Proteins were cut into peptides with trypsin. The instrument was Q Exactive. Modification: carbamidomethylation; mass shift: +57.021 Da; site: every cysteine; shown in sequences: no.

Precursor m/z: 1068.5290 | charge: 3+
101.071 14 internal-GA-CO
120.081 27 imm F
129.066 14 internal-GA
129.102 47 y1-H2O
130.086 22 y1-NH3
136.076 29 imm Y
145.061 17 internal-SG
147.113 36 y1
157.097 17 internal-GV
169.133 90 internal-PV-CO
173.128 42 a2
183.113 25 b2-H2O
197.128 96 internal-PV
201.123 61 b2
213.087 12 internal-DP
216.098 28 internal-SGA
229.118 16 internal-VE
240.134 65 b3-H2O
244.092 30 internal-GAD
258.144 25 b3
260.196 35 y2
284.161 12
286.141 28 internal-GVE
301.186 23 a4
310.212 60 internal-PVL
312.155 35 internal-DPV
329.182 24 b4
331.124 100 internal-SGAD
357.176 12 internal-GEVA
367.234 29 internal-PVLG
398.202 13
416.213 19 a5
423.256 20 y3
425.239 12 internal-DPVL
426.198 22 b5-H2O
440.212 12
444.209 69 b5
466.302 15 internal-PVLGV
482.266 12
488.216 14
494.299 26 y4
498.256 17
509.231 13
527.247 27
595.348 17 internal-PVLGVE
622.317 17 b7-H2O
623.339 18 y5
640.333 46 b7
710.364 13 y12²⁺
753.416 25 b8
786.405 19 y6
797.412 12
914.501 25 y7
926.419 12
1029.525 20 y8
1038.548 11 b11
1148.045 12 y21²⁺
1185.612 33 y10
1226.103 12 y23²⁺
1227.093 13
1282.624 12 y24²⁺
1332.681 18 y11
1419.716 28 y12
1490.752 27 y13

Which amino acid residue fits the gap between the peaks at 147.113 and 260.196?
The distance between the peaks is 113.083, which fits the residue mass of leucine or isoleucine (L/I), 113.084.

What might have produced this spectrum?
LSGADPVLGVEMASTGEVASFGVDKYEAYLK (confidence 99%)